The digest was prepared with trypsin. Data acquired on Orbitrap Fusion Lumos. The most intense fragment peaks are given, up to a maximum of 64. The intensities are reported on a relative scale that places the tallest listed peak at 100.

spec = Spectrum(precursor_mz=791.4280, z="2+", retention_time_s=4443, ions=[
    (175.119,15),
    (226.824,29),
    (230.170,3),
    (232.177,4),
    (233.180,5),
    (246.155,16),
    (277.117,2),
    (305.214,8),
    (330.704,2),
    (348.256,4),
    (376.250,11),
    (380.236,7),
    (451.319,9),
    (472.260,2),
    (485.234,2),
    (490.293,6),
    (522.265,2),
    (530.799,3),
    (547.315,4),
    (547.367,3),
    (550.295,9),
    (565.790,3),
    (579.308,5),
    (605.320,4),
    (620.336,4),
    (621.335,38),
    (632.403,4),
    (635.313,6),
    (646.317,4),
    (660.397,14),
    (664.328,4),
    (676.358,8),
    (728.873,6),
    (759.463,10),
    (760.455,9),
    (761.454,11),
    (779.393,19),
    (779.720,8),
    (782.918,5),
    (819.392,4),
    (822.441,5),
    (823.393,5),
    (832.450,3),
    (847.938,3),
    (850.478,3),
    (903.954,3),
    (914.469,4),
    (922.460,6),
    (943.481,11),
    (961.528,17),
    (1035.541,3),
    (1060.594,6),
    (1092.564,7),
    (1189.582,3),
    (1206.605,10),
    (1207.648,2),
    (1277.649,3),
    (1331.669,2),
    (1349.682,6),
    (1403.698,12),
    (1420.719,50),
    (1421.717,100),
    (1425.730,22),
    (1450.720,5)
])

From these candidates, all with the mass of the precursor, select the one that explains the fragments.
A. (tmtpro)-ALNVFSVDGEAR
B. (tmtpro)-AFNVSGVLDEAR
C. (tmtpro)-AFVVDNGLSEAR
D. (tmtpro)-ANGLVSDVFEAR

The answer is D. Series b and y, matched ions: 6 for A, 5 for B, 5 for C and 17 for D.

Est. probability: 99%
What each peak is: 621.335 -> y5+ | 961.528 -> b7+ | 246.155 -> y2+ | 175.119 -> y1+ | 660.397 -> b4+ | 376.250 -> b1+ | 1206.605 -> y11+ | 759.463 -> b5+ | 305.214 -> whole tag | 1092.564 -> y10+ | 1060.594 -> b8+ | 490.293 -> b2+ | 922.460 -> y8+ | 782.918 -> precursor-NH3++ | 823.393 -> y7+ | 632.403 -> a4+ | 348.256 -> a1+ | 547.315 -> b3+ | 1189.582 -> y11-NH3+ | 1035.541 -> y9+ | 1207.648 -> b9+ | 522.265 -> y4+